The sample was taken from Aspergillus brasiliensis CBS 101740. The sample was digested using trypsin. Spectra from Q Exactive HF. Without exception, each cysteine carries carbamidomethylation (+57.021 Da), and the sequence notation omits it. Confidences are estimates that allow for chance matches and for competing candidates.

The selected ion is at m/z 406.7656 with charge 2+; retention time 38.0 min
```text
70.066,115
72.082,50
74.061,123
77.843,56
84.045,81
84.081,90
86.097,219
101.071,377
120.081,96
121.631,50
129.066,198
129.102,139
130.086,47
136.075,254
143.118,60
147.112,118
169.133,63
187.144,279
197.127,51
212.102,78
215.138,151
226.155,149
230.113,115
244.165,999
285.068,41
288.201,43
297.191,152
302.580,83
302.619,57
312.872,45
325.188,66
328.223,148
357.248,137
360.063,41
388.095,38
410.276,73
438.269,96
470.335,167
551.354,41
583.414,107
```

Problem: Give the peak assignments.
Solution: P immonium 70.066, T immonium 74.061, K-NH3 immonium 84.081, L/I immonium 86.097, a_2 101.071, b_2 129.066, y_1-H2O 129.102, y_1-NH3 130.086, y_1 147.112, int(TL-CO) 187.144, int(TL-H2O) 197.127, b_3-H2O 212.102, int(TL) 215.138, y_2-H2O 226.155, b_3 230.113, y_2 244.165, b_4-H2O 325.188, int(TLL) 328.223, y_3 357.248, b_5-H2O 438.269, y_4 470.335, b_6-H2O 551.354, y_5 583.414

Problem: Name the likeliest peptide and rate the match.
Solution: GATLLIPK
ID confidence: high